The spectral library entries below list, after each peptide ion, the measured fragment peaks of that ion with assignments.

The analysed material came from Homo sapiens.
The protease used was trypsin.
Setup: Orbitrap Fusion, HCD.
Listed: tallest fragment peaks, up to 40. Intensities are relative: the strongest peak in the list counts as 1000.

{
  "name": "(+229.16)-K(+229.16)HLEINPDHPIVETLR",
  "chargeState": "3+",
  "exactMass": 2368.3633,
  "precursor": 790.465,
  "peakList": [[1405.821, 123, "b8+"], [1403.765, 70, "y12+"], [1290.679, 129, "y11+"], [1193.742, 181, "b6+"], [1176.637, 324, "y10+"], [1106.627, 188], [1106.125, 98], [1079.700, 73, "b5+"], [1079.583, 57, "y9+"], [966.624, 124], [964.559, 544, "y8+"], [827.500, 1000, "y7+"], [784.791, 289, "prec-NH3+++"], [784.459, 144, "prec-H2O+++"], [771.944, 249, "b9++"], [757.948, 165], [730.447, 88, "y6+"], [724.488, 66, "b2+"], [703.415, 588, "b8++"], [645.902, 69, "b7++"], [617.363, 86, "y5+"], [597.374, 621, "b6++"], [588.820, 113, "y10++"], [587.429, 91, "b1+"], [583.376, 86], [540.353, 206, "b5++"], [526.355, 76], [483.811, 534, "b4++"], [482.782, 97, "y8++"], [473.777, 57, "y8-H2O++"], [469.813, 101], [419.289, 169, "b3++"], [414.252, 50, "y7++"], [405.292, 70], [389.250, 85, "y3+"], [362.747, 136, "b2++"], [350.146, 66, "internal PDH"], [230.170, 84, "whole tag"], [175.119, 118, "y1+"], [110.071, 145, "imm. H"]]
}
Posterior probability: 99%

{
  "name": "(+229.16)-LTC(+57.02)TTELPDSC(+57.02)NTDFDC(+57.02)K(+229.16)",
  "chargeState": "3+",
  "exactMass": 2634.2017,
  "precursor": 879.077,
  "peakList": [[1587.661, 106, "y11+"], [1570.641, 79, "y11-NH3+"], [1375.577, 77, "y9+"], [1260.632, 89, "b9+"], [1128.518, 120, "y7+"], [1111.497, 62, "y7-NH3+"], [1080.850, 64], [1048.555, 705, "b7+"], [1020.561, 103, "a7+"], [1014.475, 166, "y6+"], [935.471, 1000, "b6+"], [913.430, 266, "y5+"], [910.475, 257], [909.975, 156], [907.480, 138, "a6+"], [864.480, 134], [864.143, 64], [846.884, 238], [846.470, 67], [846.386, 90], [813.467, 65], [806.428, 169, "b5+"], [798.403, 309, "y4+"], [794.340, 73, "y11++"], [788.415, 91, "b5-H2O+"], [778.430, 100, "a5+"], [705.380, 135, "b4+"], [651.334, 268, "y3+"], [604.333, 89, "b3+"], [536.306, 355, "y2+"], [385.708, 89], [376.275, 202, "y1+"], [343.253, 110, "b1+"], [300.119, 70, "internal PDS"], [272.172, 234], [248.181, 97], [230.170, 291, "whole tag"], [213.087, 116, "internal PD"], [173.463, 197], [173.453, 147]]
}
Posterior probability: 99%

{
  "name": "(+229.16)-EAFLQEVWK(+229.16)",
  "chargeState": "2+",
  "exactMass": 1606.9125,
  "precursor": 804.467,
  "peakList": [[1453.806, 337], [1450.808, 375], [1449.792, 105], [1289.651, 160], [1249.719, 132, "y8+"], [1120.602, 112], [1049.615, 106], [1046.575, 272, "b7+"], [1019.559, 109], [947.500, 251, "b6+"], [918.527, 202, "y5+"], [905.460, 137], [878.020, 111], [818.462, 155, "b5+"], [795.957, 327, "prec-NH3++"], [795.460, 122, "prec-H2O++"], [790.467, 194, "y4+"], [782.998, 274], [750.952, 140], [716.417, 117], [690.402, 186, "b4+"], [661.424, 156, "y3+"], [604.387, 114], [577.317, 239, "b3+"], [562.354, 295, "y2+"], [490.323, 164], [473.328, 537], [430.249, 144, "b2+"], [377.239, 155], [376.275, 757, "y1+"], [359.213, 163, "b1+"], [248.181, 469], [230.170, 1000, "whole tag"], [175.119, 210], [173.461, 986], [173.452, 235], [136.075, 162], [121.028, 234], [120.081, 168, "imm. F"], [110.071, 159]]
}
Posterior probability: 99%

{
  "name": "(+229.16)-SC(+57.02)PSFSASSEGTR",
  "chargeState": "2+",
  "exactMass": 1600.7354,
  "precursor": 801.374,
  "peakList": [[1447.625, 592], [1444.615, 1000], [1443.614, 384], [1429.607, 80], [1428.626, 101], [1427.605, 163], [1426.586, 79], [1372.577, 339], [1326.583, 79, "b11+"], [1285.548, 334, "y12+"], [1269.559, 244, "b10+"], [1140.519, 81, "b9+"], [1125.517, 926, "y11+"], [1053.483, 173, "b8+"], [1028.463, 111, "y10+"], [966.454, 190, "b7+"], [941.430, 98, "y9+"], [895.417, 205, "b6+"], [808.385, 180, "b5+"], [794.364, 148, "y8+"], [792.369, 490, "prec-H2O++"], [786.369, 161], [780.384, 86], [779.362, 106], [770.861, 66], [719.924, 157], [707.332, 68, "y7+"], [661.320, 126, "b4+"], [636.296, 66, "y6+"], [477.232, 522, "b2+"], [459.223, 70, "b2-H2O+"], [449.237, 257, "a2+"], [333.187, 387, "y3+"], [317.201, 291, "b1+"], [316.160, 92, "y3-NH3+"], [289.207, 116, "a1+"], [248.180, 187], [230.170, 448, "whole tag"], [175.119, 259, "y1+"], [173.456, 170]]
}
Posterior probability: 99%

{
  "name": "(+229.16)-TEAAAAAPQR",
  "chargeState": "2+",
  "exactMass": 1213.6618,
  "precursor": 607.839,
  "peakList": [[1060.552, 172], [1057.543, 1000], [1056.543, 570], [1040.547, 107, "b9+"], [1039.520, 75], [985.505, 182], [964.522, 35], [884.456, 215, "y9+"], [815.446, 636, "b7+"], [787.449, 47, "a7+"], [755.416, 281, "y8+"], [744.409, 472, "b6+"], [684.379, 120, "y7+"], [673.371, 246, "b5+"], [613.342, 106, "y6+"], [602.334, 193, "b4+"], [598.834, 150, "prec-H2O++"], [585.822, 103], [542.303, 66, "y5+"], [531.296, 141, "b3+"], [471.267, 74, "y4+"], [460.260, 195, "b2+"], [454.241, 55, "y4-NH3+"], [432.264, 51, "a2+"], [400.229, 90, "y3+"], [383.203, 399, "y3-NH3+"], [372.708, 30], [366.176, 89], [331.217, 105, "b1+"], [303.223, 47, "a1+"], [287.191, 30], [286.151, 34, "y2-NH3+"], [248.180, 34], [243.145, 33], [230.170, 253, "whole tag"], [226.118, 113, "internal PQ"], [176.160, 66], [175.119, 254, "y1+"], [173.460, 137], [110.071, 36]]
}
Posterior probability: 99%